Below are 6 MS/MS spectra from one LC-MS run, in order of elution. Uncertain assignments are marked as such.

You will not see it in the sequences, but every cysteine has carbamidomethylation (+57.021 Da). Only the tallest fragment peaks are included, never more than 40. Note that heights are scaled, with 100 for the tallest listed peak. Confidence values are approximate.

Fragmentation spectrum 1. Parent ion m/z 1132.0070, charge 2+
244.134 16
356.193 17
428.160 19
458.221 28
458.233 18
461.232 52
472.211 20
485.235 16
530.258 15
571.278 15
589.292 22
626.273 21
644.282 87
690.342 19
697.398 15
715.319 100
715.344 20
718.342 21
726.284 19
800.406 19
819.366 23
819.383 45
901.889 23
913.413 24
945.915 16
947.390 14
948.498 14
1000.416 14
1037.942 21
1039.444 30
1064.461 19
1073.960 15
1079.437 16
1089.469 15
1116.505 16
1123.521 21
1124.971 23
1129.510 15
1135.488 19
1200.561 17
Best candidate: SLEQADAPTSQAGGMETQSQGAV
How sure: 0.90
PTMs: none | Precursor error: -3.3 ppm | Explained intensity: 50% | Neutral mass: 2261.999 Da
Annotated peaks: y4-H2O 356.193; b4 458.221; y5 461.232; internal-PTSQA 485.235; y6-H2O 571.278; y6 589.292; b6-H2O 626.273; b6 644.282; y7 690.342; b7 715.319; y8 819.383; b9 913.413; y11 1064.461; y12 1135.488

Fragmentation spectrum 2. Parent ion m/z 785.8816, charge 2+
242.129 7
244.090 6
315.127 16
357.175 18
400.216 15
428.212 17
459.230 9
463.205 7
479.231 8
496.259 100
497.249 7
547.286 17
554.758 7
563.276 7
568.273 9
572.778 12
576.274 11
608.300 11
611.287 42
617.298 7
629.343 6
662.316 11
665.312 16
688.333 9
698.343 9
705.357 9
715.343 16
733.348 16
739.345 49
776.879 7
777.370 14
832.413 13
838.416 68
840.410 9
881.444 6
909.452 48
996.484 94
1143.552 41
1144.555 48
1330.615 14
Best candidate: GALDAFSAVQDPHSR
How sure: 0.99
PTMs: none | Precursor error: -3.1 ppm | Explained intensity: 79% | Neutral mass: 1569.749 Da
Annotated peaks: internal-QD 244.090; b4 357.175; a5 400.216; b5 428.212; y4-NH3 479.231; y4 496.259; y10-H2O++ 563.276; y5 611.287; b7 662.316; y12++ 665.312; a8 705.357; b8-H2O 715.343; b8 733.348; y6 739.345; precursor-H2O++ 776.879; precursor-NH3++ 777.370; b9 832.413; y7 838.416; y8 909.452; y9 996.484; y10 1143.552; y10 13C 1144.555

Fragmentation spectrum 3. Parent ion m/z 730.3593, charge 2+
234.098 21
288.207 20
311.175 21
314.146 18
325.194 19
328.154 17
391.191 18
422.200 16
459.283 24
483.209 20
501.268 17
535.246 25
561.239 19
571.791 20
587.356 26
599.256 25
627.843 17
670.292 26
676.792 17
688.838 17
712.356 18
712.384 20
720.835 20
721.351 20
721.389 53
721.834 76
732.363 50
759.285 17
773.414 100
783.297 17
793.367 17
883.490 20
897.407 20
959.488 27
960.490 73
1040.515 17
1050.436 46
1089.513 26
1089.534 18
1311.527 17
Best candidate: ELEEWDAQLAQK
How sure: 0.90
PTMs: none | Precursor error: +3.4 ppm | Explained intensity: 27% | Neutral mass: 1458.704 Da
Annotated peaks: y4 459.283; b4-H2O 483.209; y5 587.356; precursor-H2O++ 721.351; precursor-NH3++ 721.834; y7 773.414; y8 959.488

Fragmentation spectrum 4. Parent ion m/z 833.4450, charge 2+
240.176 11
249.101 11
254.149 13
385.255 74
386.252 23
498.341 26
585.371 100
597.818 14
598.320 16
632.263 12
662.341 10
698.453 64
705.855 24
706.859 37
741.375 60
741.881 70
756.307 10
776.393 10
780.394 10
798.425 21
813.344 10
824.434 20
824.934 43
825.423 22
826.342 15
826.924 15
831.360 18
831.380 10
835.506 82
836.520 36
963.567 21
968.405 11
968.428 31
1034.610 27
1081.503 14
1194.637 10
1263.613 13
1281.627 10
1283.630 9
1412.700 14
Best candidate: ALASECAQHLSLPLR
How sure: 0.99
PTMs: only the fixed ones | Precursor error: +5.2 ppm | Explained intensity: 73% | Neutral mass: 1664.875 Da
Annotated peaks: y3 385.255; y4 498.341; y5 585.371; y10++ 597.818; y10++ 13C 598.320; b6 632.263; y11++ 662.341; y6 698.453; y12++ 705.855; y13++ 741.375; y13++ 13C 741.881; b8-H2O 813.344; precursor-H2O++ 824.434; precursor-NH3++ 824.934; b8 831.360; y7 835.506; y8 963.567; b9 968.428; y9 1034.610; b10 1081.503; y10 1194.637; b12-H2O 1263.613; b12 1281.627

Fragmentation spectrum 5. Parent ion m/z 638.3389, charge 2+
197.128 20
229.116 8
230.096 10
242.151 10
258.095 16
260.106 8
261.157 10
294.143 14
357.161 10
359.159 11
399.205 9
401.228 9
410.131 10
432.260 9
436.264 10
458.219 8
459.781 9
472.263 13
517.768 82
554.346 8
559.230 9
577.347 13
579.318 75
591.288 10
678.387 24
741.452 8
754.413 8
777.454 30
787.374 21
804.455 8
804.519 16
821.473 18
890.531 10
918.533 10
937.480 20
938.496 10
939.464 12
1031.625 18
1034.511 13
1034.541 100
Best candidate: QIPCVVSMLTK
How sure: 0.99
PTMs: only the fixed ones | Precursor error: -7.4 ppm | Explained intensity: 50% | Neutral mass: 1274.663 Da
Annotated peaks: b2 242.151; internal-CV 260.106; internal-PCV 357.161; y9++ 517.768; y5 579.318; y6 678.387; y7 777.454; y8 937.480; y9 1034.541

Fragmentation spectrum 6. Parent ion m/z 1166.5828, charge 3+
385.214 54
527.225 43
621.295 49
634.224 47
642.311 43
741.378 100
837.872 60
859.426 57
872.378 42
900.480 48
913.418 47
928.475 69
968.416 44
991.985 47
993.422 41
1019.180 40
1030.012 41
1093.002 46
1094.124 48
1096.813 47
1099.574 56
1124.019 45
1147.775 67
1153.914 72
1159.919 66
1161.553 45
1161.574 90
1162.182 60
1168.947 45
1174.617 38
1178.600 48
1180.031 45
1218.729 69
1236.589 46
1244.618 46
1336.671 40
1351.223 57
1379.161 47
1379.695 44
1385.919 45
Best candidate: GIDVEQVSVVINFDLPVDKDGNPDNETYLHR
How sure: 0.60
Neutral mass: 3496.727 Da
Annotated peaks: b4 385.214; b6 642.311; b7 741.378; y17++ 991.985; y20++ 1180.031; y21++ 1236.589; y24++ 1379.161

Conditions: organism=Homo sapiens. Sample conditions: material: esophagogastric junction tissue. Protease for the digest: trypsin. The mass spectrometer used for acquisition was autoflex.